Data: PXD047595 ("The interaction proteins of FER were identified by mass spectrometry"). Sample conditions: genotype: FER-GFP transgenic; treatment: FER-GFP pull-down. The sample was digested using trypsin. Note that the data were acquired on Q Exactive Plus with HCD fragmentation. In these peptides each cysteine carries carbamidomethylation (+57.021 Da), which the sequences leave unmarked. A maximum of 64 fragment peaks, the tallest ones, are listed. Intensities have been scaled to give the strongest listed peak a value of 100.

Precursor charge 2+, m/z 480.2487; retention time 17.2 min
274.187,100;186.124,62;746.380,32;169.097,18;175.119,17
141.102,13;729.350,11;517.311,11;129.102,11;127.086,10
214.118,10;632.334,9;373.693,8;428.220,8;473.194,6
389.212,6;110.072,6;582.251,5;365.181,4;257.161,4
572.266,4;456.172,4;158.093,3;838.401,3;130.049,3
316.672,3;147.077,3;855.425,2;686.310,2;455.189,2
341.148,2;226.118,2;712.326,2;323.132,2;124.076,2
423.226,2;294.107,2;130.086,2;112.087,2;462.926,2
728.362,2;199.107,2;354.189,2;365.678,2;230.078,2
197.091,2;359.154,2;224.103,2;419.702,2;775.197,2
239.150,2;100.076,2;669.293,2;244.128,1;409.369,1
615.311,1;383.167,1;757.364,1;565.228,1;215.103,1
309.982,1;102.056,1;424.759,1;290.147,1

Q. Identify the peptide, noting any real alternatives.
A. NVNDKDVR
Estimated confidence: very strong, 99%
Also possible: none

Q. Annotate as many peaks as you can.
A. 112.087 immonium R-NH3; 158.093 y1-NH3+; 175.119 y1+; 186.124 a2+; 197.091 b2-NH3+; 214.118 b2+; 215.103 DV internal; 230.078 ND internal; 244.128 DK internal; 257.161 y2-NH3+; 274.187 y2+; 316.672 y5++; 359.154 DKD internal; 365.181 y6-NH3++; 373.693 y6++; 389.212 y3+; 423.226 y7++; 517.311 y4+; 615.311 y5-NH3+; 632.334 y5+; 686.310 b6+; 728.362 y6-H2O+; 729.350 y6-NH3+; 746.380 y6+